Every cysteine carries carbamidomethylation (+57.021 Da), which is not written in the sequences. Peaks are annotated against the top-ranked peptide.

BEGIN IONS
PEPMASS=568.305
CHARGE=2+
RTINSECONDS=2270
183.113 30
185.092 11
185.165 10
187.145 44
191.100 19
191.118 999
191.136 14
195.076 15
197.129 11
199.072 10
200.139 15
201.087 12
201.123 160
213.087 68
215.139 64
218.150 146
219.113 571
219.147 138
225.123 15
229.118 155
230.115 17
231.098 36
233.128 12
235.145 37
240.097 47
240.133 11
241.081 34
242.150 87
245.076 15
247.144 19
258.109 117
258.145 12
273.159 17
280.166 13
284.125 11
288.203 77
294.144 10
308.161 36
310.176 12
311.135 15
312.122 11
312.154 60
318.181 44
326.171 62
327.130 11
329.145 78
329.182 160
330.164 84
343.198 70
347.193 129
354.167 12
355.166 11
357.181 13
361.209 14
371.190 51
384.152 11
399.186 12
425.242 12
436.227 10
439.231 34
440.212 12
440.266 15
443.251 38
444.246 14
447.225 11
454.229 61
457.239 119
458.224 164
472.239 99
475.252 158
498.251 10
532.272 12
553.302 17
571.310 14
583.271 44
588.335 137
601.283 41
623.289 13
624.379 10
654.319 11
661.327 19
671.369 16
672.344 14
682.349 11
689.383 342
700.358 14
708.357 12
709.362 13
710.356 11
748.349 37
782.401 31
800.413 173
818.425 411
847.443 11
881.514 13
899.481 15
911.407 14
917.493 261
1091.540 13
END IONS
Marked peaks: y2 = 218.150, y3 = 347.193, y4 = 475.252, y5 = 588.335, y6 = 689.383, y7 = 818.425, y8 = 917.493, b2 = 219.113, b3 = 318.181, b4 = 447.225, y2-H2O = 200.139, y2-NH3 = 201.123, y3-H2O = 329.182, y3-NH3 = 330.164, y4-H2O = 457.239, y4-NH3 = 458.224, y5-NH3 = 571.310, y6-H2O = 671.369, y7-H2O = 800.413, y8-H2O = 899.481, a2 = 191.118, int. TL-CO = 187.145, int. TL-H2O = 197.129, int. EA = 201.087, int. ET-H2O = 213.087, int. TL = 215.139, int. FV-CO = 219.147, int. VE = 229.118, int. QE-CO = 230.115, int. ET = 231.098, int. QE-H2O = 240.097, int. LQ = 242.150, int. FV = 247.144, int. QE = 258.109, int. QEA-H2O = 311.135, int. QEA = 329.145, int. TLQ = 343.198, int. LQE = 371.190, int. VETL = 443.251, int. ETLQ = 472.239
Peptide call: AFVETLQEAK (99%)
Mods: none; Elemental formula: C51H82N12O17; Calculated monoisotopic mass: 1134.5921 Da; Bonds covered: 7 of 9; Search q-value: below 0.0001; Source protein: Enkurin domain-containing protein (LMXM_20_0270, E9AUG8); Protein's organism: Leishmania mexicana; Measured neutral mass: 1134.595 Da

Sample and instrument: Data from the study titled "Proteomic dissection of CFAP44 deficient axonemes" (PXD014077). The sample originates from Leishmania mexicana MHOM/GT/2001/U1103. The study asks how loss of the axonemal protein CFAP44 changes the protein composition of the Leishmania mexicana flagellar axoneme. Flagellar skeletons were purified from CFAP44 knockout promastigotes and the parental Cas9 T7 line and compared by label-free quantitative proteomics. Conditions of this sample: strain: MHOM/GT/2001/U1103 Cas9 T7; material: flagellar skeletons (axonemes) of promastigotes; genotype: parental (Cas9 T7); extract: detergent- and salt-insoluble flagellar skeleton fraction. The proteins were cleaved with trypsin. For these measurements the instrument was Q Exactive and fragmentation was done by HCD.